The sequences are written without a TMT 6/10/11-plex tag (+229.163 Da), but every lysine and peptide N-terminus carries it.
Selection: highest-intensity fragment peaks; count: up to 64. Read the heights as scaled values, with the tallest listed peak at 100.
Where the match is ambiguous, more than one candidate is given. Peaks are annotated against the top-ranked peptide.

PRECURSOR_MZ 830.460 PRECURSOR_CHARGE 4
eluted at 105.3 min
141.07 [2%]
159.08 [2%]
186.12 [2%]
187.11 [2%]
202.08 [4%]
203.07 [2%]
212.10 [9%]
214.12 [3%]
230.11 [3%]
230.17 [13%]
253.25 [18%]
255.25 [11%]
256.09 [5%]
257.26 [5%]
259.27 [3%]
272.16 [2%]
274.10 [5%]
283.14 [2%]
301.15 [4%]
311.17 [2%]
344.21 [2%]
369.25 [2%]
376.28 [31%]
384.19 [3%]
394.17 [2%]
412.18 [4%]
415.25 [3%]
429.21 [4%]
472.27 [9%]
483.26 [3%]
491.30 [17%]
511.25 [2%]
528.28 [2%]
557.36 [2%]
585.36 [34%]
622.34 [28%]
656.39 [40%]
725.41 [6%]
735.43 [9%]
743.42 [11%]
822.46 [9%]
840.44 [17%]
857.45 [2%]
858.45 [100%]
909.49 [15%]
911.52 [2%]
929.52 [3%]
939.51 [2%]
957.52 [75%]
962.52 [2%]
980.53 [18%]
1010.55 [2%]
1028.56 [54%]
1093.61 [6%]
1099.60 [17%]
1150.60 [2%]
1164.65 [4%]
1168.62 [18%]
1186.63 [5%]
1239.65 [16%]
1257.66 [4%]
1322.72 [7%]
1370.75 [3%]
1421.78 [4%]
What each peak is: 376.28 y1; 491.30 y2; 622.34 y3; 735.43 y4; 822.46 y5; 909.49 y6; 980.53 y7; 1093.61 y8; 1164.65 y9; 1322.72 y11; 1421.78 y12; 344.21 b1; 415.25 b2; 472.27 b3; 585.36 b4; 656.39 b5; 743.42 b6; 858.45 b7; 957.52 b8; 1028.56 b9; 1099.60 b10; 1186.63 b11; 1257.66 b12; 1370.75 b13; 962.52 y7-18; 725.41 b6-18; 840.44 b7-18; 939.51 b8-18; 1010.55 b9-18; 1168.62 b11-18; 1239.65 b12-18; 557.36 a4; 929.52 a8; 141.07 AS-18 internal; 159.08 AS internal; 186.12 NV-28 internal; 202.08 SN internal; 203.07 SD internal; 212.10 AAS-18 internal; 214.12 NV internal; 230.11 AAS internal; 256.09 ASD-18 internal; 272.16 IAS internal; 274.10 ASD internal; 283.14 SNV-18 internal; 301.15 SNV internal; 230.17 tag ion
Interpretation: NAGIASDVAASALVGASNVVGTAIASSLMDK 0.99
Mods: only the fixed ones
Molecular formula: C136[13C]8H246N36[15N]2O48S
Bond coverage: 24 of 30
From protein: Major facilitator superfamily (MFS) profile domain-containing protein (KIW84_012097, A0A9D5BGL9)
Location: 378-408
Protein's organism: Pisum sativum
Neutral mass: 3317.811 Da
Order taken from the database: V14-V19, G21-T22

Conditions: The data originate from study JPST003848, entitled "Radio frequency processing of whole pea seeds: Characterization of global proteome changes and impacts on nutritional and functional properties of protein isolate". In terms of species, the sample is from Lathyrus oleraceus subsp. oleraceus. Sample details: material: seed protein isolate. The proteins were cleaved with trypsin. Acquired on Q Exactive.